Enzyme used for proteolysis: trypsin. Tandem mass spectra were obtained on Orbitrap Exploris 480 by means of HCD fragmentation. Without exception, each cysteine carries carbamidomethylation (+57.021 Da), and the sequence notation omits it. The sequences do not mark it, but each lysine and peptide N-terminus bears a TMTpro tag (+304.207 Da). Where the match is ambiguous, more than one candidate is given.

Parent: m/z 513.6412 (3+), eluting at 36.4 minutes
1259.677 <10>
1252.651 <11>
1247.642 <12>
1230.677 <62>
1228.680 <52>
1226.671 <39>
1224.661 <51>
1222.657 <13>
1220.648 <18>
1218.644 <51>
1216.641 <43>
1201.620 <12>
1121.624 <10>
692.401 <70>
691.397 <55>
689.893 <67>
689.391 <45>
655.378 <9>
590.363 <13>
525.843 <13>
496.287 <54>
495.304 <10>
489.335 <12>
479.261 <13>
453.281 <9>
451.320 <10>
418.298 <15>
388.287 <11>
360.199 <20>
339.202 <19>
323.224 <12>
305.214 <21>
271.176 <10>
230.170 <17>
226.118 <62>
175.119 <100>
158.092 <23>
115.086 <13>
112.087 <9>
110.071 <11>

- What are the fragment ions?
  [(175.119, "y1"), (360.199, "y3"), (1121.624, "y7"), (418.298, "b1"), (489.335, "b2"), (525.843, "b4 2+"), (590.363, "b5 2+"), (158.092, "y1-NH3"), (112.087, "immonium R-NH3"), (305.214, "tag ion")]

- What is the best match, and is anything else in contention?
  LAEKENAR
Estimated probability: 0.99
Runners-up: none found